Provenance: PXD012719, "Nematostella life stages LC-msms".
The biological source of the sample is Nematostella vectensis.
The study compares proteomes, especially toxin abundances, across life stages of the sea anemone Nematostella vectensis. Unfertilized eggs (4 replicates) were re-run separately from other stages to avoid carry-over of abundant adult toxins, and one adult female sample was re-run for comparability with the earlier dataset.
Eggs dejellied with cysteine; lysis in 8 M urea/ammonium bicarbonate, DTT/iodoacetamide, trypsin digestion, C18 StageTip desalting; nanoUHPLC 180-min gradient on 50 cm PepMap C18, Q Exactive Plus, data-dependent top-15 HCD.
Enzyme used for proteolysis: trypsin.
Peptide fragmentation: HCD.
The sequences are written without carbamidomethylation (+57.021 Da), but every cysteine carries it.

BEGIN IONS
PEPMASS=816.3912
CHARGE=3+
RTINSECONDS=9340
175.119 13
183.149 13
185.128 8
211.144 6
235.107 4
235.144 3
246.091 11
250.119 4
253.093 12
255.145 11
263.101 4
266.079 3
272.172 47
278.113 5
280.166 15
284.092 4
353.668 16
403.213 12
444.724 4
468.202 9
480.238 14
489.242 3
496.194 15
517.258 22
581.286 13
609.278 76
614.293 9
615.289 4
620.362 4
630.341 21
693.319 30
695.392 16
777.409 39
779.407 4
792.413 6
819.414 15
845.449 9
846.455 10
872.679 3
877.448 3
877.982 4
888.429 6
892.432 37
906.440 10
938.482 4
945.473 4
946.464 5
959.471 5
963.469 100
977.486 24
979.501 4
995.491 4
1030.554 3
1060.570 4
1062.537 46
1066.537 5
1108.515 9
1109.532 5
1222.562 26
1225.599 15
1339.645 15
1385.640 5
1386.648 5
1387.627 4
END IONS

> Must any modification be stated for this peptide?
Negative.

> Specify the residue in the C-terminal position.
It is arginine (R).

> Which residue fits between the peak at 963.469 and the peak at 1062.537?
Observed difference: 99.068. Matching residue: valine (V). Residue mass: 99.068.

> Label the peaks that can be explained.
y1 +R (175.119), y2 +P (272.172), y3 +M (403.213), y4 +N (517.258), y5 +L (630.341), y6 +F (777.409), y7 +D (892.432), y8 +A (963.469), y9 +V (1062.537), y10 +Y (1225.599), y11 +N (1339.645), b2 +HD (253.093), b4 +GW (496.194), b5 +L (609.278), b6++ +P (353.668), b7 +I (819.414), b8 +S (906.440), b9 +A (977.486), b9++ (489.242), b10 +M (1108.515), b11 +N (1222.562), b12 +Y (1385.640), b12++ (693.319), y2-NH3 (255.145), y8-H2O (945.473), b8-H2O (888.429), b8-H2O++ (444.724), b9-H2O (959.471), b9-H2O++ (480.238), a4 (468.202), a5 (581.286), int(LP-CO) (183.149), int(LP) (211.144), int(DF-CO) (235.107), int(MN) (246.091), int(NY-CO) (250.119), int(DF) (263.101), int(NY) (278.113), int(PISAMN) (614.293), b12 M+1 (1386.648)

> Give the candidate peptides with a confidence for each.
HDGWLPISAMNYVADFLNMPR (confidence 0.99)

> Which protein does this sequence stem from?
NADH dehydrogenase [ubiquinone] flavoprotein 2, mitochondrial (NEMVEDRAFT_v1g90754, A7RRK0), residues 66 to 86.

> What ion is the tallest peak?
The peak at m/z 963.469 is y8: the last 8 residues (ADFLNMPR), charge 1+.